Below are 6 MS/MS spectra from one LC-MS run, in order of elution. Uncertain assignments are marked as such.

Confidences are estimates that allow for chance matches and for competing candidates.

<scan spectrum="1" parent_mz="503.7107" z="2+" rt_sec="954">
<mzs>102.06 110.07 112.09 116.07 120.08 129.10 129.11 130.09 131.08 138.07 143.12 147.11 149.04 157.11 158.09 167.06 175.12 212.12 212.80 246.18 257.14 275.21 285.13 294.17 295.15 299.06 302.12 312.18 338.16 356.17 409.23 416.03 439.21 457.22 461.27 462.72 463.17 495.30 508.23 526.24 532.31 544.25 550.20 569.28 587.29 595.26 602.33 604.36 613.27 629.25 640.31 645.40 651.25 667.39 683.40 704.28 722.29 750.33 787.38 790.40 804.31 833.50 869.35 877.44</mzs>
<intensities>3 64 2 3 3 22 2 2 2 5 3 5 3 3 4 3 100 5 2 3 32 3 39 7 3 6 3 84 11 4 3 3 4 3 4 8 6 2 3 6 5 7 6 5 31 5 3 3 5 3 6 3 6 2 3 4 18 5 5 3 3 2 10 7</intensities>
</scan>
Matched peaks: 175.12: y1, 312.18: y2, 463.17: y3, 550.20: y4, 651.25: y5, 722.29: y6, 869.35: y7, 285.13: b2, 356.17: b3, 457.22: b4, 544.25: b5, 157.11: y1-H2O, 158.09: y1-NH3, 294.17: y2-H2O, 295.15: y2-NH3, 704.28: y6-H2O, 338.16: b3-H2O, 439.21: b4-H2O, 526.24: b5-H2O, 257.14: a2, 110.07: Imm-H, 112.09: Imm-R-NH3, 120.08: Imm-F, 129.11: Imm-R
Candidate: HFATSC(+47.98)HR (fairly confident, 90%)
Formula: C40H59N15O14S
Precursor error: -1.8 ppm
Intensity explained: 69%
Protein match: Laminin subunit beta-2 (Lamb2, Q61292)
Position in protein: 939-946

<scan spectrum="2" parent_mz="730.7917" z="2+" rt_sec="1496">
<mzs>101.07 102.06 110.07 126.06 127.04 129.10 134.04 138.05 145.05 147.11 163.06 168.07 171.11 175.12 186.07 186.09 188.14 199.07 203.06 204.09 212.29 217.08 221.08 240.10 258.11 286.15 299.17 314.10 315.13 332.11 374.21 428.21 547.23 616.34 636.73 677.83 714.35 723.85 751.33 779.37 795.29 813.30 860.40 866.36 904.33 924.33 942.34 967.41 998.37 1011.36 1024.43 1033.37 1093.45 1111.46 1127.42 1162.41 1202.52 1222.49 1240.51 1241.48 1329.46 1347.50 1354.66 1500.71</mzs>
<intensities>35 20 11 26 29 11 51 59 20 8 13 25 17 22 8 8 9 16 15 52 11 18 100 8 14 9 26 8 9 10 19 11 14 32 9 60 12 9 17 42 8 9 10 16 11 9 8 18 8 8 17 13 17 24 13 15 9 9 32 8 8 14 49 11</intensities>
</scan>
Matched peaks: 134.04: y1, 221.08: y2, 904.33: y9, 1033.37: y10, 1162.41: y11, 1347.50: y13, 171.11: b2, 299.17: b3, 428.21: b4, 751.33: b7, 866.36: b8, 967.41: b9, 1024.43: b10, 1111.46: b11, 1240.51: b12, 203.06: y2-H2O, 332.11: y3-H2O, 636.73: y12-H2O++, 1093.45: b11-H2O, 547.23: b11-H2O++, 1222.49: b12-H2O, 315.13: internal GQE, 101.07: Imm-Q, 102.06: Imm-E, 110.07: Imm-H
Candidate: LGQEEGHDTGSESD (confident, 99%)
Formula: C56H85N17O29
Precursor error: -0.7 ppm
Intensity explained: 43%
Protein match: Surfactant protein C (Sftpc, P21841)
Position in protein: 155-168
Cleavage: one end was not made by the enzyme

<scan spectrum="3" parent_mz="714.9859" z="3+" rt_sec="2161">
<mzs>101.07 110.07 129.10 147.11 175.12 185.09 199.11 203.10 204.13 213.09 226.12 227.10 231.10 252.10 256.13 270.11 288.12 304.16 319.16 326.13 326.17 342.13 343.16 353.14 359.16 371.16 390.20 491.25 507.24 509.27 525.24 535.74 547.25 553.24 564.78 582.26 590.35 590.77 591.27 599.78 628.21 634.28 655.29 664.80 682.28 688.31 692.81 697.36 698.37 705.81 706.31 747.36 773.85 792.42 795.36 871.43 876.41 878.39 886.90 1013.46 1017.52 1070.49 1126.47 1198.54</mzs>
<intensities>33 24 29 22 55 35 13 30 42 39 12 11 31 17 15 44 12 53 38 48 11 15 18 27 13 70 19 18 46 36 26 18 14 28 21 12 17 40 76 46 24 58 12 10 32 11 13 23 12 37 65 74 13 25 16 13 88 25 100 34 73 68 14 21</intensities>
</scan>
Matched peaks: 147.11: y1, 590.35: y5, 792.42: y7, 1017.52: y9, 509.27: y9++, 773.85: y14++, 886.90: y16++, 213.09: b2, 270.11: b3, 371.16: b4, 129.10: y1-H2O, 564.78: y10-NH3++, 878.39: y16-NH3++, 252.10: b3-H2O, 353.14: b4-H2O, 185.09: a2, 343.16: a4, 256.13: internal PGT, 342.13: internal PEN(+0.98), 101.07: Imm-Q
Candidate: DPGTPEN(+0.98)GNDQPQSDKESVK (tentative, 50%); or DPGTPENGN(+0.98)DQPQSDKESVK (doubtful, 25%); or DPGTPENGNDQ(+0.98)PQSDKESVK (doubtful, 10%)
Protein match: Endomucin (Emcn, Q9R0H2)
Position in protein: 220-239

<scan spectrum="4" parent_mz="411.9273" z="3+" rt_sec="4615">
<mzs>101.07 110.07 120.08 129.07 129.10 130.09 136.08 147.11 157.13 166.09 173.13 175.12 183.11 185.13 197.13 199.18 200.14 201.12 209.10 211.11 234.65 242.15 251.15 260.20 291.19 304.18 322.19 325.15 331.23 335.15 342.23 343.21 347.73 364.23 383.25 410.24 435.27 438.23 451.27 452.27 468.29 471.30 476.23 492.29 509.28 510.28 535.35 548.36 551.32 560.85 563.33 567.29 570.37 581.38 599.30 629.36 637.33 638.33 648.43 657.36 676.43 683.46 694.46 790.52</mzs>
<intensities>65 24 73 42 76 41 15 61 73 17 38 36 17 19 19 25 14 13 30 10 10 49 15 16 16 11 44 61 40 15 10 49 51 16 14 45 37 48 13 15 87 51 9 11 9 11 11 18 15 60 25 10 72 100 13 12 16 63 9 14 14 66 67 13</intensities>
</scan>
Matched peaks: 175.12: y1, 343.21: y3, 471.30: y4, 570.37: y5, 683.46: y6, 342.23: y6++, 560.85: y10++, 242.15: b2, 438.23: b4, 551.32: b5, 410.24: a4, 325.15: internal QVN(-17.03), 101.07: Imm-Q
Candidate: LQVN(-17.03)ILVKPAR (leaning, 75%); or anything else (doubtful, 25%)

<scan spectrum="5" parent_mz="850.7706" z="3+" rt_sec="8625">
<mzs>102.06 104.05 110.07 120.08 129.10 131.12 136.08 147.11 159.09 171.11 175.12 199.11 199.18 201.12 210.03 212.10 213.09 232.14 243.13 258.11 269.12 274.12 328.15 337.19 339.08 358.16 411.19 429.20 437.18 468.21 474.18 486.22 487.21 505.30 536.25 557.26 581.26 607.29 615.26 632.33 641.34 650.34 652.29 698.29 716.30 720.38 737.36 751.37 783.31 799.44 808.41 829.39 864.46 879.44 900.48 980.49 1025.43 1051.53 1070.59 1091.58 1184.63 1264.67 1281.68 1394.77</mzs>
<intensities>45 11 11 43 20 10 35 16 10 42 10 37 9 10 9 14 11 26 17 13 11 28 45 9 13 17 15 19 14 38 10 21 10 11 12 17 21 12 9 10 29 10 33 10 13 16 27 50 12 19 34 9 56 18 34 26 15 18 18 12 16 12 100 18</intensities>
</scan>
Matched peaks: 147.11: y1, 505.30: y5, 799.44: y7, 900.48: y8, 1070.59: y10, 1184.63: y11, 1281.68: y12, 641.34: y12++, 1394.77: y13, 199.11: b2, 328.15: b3, 429.20: b4, 486.22: b5, 557.26: b6, 129.10: y1-H2O, 201.12: y4-NH3++, 1264.67: y12-NH3, 632.33: y12-H2O++, 411.19: b4-H2O, 468.21: b5-H2O, 1025.43: b10-H2O, 171.11: a2, 212.10: internal PN, 243.13: internal IE, 258.11: internal GAE, 269.12: internal PNG, 358.16: internal EDL, 102.06: Imm-E, 120.08: Imm-F
Candidate: (+27.99)-GIETGAEDLEILPNGLTFFSTGLK (fairly confident, 90%)
Formula: C115H180N26O39
Precursor error: -0.1 ppm
Intensity explained: 54%
Protein match: Serum paraoxonase/arylesterase 1 (Pon1, P52430)
Position in protein: 47-70

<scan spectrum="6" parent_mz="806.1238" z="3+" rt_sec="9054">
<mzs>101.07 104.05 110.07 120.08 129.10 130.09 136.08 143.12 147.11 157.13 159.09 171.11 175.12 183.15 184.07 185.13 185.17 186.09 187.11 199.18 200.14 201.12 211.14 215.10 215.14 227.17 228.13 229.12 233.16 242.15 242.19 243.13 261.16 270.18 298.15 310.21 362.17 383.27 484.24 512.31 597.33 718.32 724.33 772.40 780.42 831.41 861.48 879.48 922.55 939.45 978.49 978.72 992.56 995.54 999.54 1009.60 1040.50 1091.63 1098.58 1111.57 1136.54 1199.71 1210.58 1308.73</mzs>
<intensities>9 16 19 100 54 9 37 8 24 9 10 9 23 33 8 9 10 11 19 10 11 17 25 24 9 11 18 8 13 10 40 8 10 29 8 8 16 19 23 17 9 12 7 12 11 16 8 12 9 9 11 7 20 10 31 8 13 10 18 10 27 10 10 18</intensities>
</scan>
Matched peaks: 147.11: y1, 772.40: y6, 999.54: y9, 1098.58: y10, 1308.73: y12, 270.18: b2, 383.27: b3, 512.31: b4, 995.54: b9, 130.09: y1-NH3, 129.10: a1, 242.19: a2, 228.13: internal VGA, 310.21: internal PIV, 484.24: internal PLTGD, 104.05: Imm-M, 120.08: Imm-F
Candidate: (+57.02)-VILEPLTGDLPIVGAVSMFFIK (tentative, 40%); or anything else (tentative, 60%)

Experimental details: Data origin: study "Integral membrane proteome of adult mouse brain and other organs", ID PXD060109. Biological source: Mus musculus. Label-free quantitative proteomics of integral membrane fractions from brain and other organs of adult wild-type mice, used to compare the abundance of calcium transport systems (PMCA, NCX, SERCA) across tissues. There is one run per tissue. Conditions of this sample: genotype: wild type; material: lung; extract: integral membrane fraction (carbonate-extracted); time: adult. The peptides come from proteins digested with trypsin.